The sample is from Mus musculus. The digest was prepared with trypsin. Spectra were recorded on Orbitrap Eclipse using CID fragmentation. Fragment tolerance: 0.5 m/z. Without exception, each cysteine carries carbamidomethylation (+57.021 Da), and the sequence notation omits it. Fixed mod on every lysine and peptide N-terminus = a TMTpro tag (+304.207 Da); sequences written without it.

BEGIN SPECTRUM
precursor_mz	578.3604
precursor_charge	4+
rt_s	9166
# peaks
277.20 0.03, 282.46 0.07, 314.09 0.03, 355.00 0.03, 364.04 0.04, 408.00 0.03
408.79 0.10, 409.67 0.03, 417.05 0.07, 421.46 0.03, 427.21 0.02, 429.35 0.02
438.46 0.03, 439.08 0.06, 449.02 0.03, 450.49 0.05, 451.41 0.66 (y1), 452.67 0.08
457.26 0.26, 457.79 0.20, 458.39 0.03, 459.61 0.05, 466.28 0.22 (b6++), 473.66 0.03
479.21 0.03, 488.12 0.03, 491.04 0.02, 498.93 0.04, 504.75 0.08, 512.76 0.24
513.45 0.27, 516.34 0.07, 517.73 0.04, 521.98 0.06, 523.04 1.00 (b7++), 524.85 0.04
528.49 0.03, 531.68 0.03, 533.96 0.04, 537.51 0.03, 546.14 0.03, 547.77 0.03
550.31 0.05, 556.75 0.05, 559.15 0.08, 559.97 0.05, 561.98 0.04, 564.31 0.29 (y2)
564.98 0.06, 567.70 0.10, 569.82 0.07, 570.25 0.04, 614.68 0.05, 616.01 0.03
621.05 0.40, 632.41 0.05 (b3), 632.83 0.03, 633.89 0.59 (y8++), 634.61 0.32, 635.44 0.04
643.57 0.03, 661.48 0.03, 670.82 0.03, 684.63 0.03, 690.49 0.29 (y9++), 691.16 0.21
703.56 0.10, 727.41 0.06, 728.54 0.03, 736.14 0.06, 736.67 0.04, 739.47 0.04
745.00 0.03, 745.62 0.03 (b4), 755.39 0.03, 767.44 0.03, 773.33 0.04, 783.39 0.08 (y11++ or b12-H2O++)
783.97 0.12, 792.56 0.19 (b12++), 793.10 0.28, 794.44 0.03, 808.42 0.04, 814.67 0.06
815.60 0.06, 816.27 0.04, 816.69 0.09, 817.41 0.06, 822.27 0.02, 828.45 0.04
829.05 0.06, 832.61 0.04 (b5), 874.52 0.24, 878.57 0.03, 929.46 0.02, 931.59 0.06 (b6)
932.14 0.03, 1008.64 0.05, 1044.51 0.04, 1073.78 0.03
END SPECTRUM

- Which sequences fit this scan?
  LDVLSVIPTDLLYIK, secure

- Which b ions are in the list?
  b3, b4, b5, b6, b7 and b12.

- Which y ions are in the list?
  y1, y2, y8 and y9.

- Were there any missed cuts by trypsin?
  No, none.

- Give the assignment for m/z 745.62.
  The ion at m/z 745.62 is b4, corresponding to the first 4 residues (LDVL), charge 1+.